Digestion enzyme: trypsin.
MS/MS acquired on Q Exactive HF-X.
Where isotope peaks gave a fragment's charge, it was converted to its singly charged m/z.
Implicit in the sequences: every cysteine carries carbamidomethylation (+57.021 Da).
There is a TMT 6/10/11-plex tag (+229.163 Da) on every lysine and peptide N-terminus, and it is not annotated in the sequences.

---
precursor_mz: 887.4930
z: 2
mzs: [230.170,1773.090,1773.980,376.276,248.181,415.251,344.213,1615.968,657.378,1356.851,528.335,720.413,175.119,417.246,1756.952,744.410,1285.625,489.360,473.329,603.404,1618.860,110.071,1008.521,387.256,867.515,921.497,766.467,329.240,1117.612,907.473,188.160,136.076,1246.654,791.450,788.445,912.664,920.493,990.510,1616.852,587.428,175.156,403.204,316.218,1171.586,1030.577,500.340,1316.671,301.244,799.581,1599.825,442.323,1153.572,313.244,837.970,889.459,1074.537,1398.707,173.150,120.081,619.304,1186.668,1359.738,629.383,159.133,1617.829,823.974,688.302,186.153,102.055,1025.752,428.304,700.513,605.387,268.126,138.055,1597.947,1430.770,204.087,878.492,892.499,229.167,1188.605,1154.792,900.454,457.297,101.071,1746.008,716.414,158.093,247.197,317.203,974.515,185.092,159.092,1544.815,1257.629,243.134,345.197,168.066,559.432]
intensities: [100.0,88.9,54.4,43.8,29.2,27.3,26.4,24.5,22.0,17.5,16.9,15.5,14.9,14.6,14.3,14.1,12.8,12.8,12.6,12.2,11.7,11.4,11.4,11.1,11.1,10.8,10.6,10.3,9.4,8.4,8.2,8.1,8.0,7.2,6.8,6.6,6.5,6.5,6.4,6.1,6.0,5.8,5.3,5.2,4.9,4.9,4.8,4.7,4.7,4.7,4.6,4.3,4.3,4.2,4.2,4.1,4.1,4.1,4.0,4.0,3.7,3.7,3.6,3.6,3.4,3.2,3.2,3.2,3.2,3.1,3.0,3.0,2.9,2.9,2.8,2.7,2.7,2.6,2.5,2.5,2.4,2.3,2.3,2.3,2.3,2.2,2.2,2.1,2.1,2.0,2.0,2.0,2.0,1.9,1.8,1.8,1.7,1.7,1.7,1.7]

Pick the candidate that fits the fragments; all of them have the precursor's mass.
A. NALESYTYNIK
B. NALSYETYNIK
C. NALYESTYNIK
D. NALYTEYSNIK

The answer is A, NALESYTYNIK. The number of matched b and y ions is 20 for A, 16 for B, 16 for C and 13 for D.

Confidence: almost certain
Annotation: y1 at 376.276, y2 at 489.360, y3 at 603.404, y4 at 766.467, y5 at 867.515, y6 at 1030.577, y7 at 1117.612, y8 at 1246.654, y9 at 1359.738, y10 at 1430.770, b1 at 344.213, b2 at 415.251, b3 at 528.335, b4 at 657.378, b5 at 744.410, b6 at 907.473, b7 at 1008.521, b8 at 1171.586, b9 at 1285.625, b10 at 1398.707, b6-18 at 889.459, b7-18 at 990.510, b8-18 at 1153.572, a1 at 316.218, a2 at 387.256, a3 at 500.340, a4 at 629.383, a5 at 716.414, a9 at 1257.629, prec-18^2+ at 878.492, prec at 1773.980, imm E at 102.055, imm Y at 136.076, tag ion at 230.170